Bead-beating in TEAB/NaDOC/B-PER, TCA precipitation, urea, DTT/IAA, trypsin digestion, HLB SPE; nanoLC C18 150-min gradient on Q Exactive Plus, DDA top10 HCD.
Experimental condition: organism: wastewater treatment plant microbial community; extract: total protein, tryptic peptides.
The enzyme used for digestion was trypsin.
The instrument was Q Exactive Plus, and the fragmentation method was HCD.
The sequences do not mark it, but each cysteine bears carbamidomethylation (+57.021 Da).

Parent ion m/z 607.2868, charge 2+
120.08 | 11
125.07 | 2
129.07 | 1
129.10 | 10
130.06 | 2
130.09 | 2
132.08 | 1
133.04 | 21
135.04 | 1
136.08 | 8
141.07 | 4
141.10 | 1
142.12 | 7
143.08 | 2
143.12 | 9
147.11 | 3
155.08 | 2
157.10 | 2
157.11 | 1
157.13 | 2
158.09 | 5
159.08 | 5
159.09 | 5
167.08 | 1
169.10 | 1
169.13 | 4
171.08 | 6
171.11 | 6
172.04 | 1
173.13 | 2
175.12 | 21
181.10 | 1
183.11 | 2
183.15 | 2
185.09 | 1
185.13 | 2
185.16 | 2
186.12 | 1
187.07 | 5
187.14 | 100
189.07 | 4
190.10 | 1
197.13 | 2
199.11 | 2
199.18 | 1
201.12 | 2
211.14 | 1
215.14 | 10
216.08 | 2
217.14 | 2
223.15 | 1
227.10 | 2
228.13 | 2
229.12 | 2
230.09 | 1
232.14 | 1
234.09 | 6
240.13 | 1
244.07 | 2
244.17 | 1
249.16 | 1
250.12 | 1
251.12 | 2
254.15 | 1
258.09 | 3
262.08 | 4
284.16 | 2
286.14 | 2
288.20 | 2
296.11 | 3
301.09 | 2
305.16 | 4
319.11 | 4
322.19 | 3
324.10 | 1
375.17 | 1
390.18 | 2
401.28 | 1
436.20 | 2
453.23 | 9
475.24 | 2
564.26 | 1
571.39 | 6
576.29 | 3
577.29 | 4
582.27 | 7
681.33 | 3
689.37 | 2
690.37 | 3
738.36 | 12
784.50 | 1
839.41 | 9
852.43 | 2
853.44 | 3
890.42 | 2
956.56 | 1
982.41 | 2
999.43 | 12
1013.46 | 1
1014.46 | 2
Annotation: 175.12 y1+ +R; 322.19 y2+ +F; 453.23 y3+ +M; 582.27 y4+ +E; 681.33 y5+ +V; 738.36 y6+ +G; 839.41 y7+ +T; 999.43 y8+ +C; 215.14 b2+ +TI; 375.17 b3+ +C; 157.11 y1-H2O+; 158.09 y1-NH3+; 305.16 y2-NH3+; 436.20 y3-NH3+; 564.26 y4-H2O+; 982.41 y8-NH3+; 197.13 b2-H2O+; 187.14 a2+; 129.10 int. GV-CO; 141.07 int. TG-H2O; 157.10 int. GV; 159.08 int. TG; 201.12 int. VE-CO; 229.12 int. VE; 234.09 int. CT-CO; 244.07 int. CT-H2O; 262.08 int. CT; 286.14 int. GVE; 301.09 int. CTG-H2O; 319.11 int. CTG; 120.08 imm. F; 133.04 imm. C(cam)
Top hit: TICTGVEMFR
Probability: 99%
PTMs: only the fixed ones
Elemental formula: C51H84N14O16S2
Error: -3.3 ppm
Bond coverage: 8 of 9
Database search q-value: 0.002
Observed mass: 1212.559 Da